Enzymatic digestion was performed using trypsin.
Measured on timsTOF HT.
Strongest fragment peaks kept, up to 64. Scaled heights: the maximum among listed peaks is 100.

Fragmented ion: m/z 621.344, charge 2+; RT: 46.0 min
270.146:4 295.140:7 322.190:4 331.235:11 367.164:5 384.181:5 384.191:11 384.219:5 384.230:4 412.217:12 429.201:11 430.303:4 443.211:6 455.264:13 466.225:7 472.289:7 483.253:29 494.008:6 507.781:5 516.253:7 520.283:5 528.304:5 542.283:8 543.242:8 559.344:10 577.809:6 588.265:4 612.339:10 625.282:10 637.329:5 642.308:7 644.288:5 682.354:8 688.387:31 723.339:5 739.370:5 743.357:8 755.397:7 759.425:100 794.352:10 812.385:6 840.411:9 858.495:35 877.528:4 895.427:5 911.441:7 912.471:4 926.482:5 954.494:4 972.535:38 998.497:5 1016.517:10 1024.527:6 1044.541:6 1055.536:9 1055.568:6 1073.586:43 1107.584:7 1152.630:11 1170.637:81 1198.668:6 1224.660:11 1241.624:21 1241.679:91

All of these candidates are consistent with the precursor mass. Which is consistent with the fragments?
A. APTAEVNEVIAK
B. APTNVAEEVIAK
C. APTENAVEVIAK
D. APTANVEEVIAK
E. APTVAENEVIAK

B fits best. How many b and y ions match? 10 for A, 15 for B, 10 for C, 11 for D and 10 for E.

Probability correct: 0.99
Peaks accounted for: 270.146 b3 | 331.235 y3 | 367.164 b4-17 | 384.191 b4 | 412.217 PTNV internal | 429.201 VAEE internal | 430.303 y4 | 455.264 a5 | 466.225 b5-17 | 483.253 b5 | 559.344 y5 | 612.339 p-18^2 | 688.387 y6 | 759.425 y7 | 812.385 b8 | 858.495 y8 | 911.441 b9 | 972.535 y9 | 1024.527 b10 | 1055.568 y10-18 | 1073.586 y10 | 1152.630 y11-18 | 1170.637 y11 | 1241.679 p